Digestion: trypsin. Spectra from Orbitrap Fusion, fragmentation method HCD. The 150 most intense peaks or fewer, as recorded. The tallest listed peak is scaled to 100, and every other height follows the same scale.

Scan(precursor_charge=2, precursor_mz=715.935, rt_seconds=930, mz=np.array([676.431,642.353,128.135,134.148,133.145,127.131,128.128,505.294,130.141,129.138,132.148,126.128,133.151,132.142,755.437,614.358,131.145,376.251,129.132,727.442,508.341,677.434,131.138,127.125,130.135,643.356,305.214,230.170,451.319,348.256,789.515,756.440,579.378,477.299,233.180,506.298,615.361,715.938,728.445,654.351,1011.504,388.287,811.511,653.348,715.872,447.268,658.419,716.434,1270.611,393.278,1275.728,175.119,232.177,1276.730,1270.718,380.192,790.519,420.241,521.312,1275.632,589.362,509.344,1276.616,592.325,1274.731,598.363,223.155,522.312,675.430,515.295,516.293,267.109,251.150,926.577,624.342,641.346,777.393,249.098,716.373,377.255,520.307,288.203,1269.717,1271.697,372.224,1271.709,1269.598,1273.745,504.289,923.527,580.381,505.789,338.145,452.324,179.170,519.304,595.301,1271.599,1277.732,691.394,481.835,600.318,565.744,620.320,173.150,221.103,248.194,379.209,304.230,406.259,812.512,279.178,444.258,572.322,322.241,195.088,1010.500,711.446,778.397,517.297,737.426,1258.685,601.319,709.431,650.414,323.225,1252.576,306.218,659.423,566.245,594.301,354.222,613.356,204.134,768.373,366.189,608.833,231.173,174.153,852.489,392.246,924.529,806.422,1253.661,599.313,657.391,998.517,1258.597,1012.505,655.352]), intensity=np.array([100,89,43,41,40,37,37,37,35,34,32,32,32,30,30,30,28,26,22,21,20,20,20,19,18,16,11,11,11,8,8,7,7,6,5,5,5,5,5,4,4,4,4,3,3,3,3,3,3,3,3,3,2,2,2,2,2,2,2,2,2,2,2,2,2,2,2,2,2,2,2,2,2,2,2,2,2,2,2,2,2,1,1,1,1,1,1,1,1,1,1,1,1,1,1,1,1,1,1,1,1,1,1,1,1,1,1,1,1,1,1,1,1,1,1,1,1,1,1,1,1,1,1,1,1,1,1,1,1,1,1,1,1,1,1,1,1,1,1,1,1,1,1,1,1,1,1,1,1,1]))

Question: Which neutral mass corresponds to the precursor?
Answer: Subtract 1.00728 from the m/z and multiply the result by 2: 1429.855 Da.

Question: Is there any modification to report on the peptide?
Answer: Yes, it is modified: a TMTpro tag on the N-terminus and a TMTpro tag on K8.

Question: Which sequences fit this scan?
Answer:
1. (tmtpro)-AEHIPAGK(tmtpro) (0.99)

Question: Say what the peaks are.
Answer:
ion	m/z
reporter ion	126.128
reporter ion	127.125
reporter ion	127.131
reporter ion	128.128
reporter ion	128.135
reporter ion	129.132
reporter ion	129.138
reporter ion	130.135
reporter ion	130.141
reporter ion	131.138
reporter ion	131.145
reporter ion	132.142
reporter ion	132.148
reporter ion	133.145
reporter ion	133.151
reporter ion	134.148
int. HI-CO	223.155
int. EH-H2O	249.098
int. HI	251.150
int. EH	267.109
cleaved tag	305.214
cleaved tag M+1	306.218
a_1	348.256
b_1	376.251
b_1 M+1	377.255
int. EHI	380.192
y_1	451.319
y_1 M+1	452.324
a_2	477.299
b_2	505.294
b_2 M+1	506.298
y_2	508.341
y_2 M+1	509.344
y_7-H2O²⁺	519.304
y_3	579.378
y_3 M+1	580.381
a_3	614.358
a_3 M+1	615.361
b_3-H2O	624.342
b_3	642.353
b_3 M+1	643.356
y_4-H2O	658.419
y_4-H2O M+1	659.423
y_4	676.431
y_4 M+1	677.434
prec²⁺	715.938
prec²⁺ M+1	716.434
a_4	727.442
a_4 M+1	728.445
b_4-H2O	737.426
b_4	755.437
b_4 M+1	756.440
y_5	789.515
y_5 M+1	790.519
b_5	852.489
b_6	923.527
b_6 M+1	924.529
y_6	926.577

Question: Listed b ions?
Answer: b1, b2, b3, b4, b5 and b6.

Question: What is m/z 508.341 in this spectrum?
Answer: The ion at m/z 508.341 is y_2, corresponding to the last 2 residues (GK), charge 1+.

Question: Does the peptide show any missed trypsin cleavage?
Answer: No, none.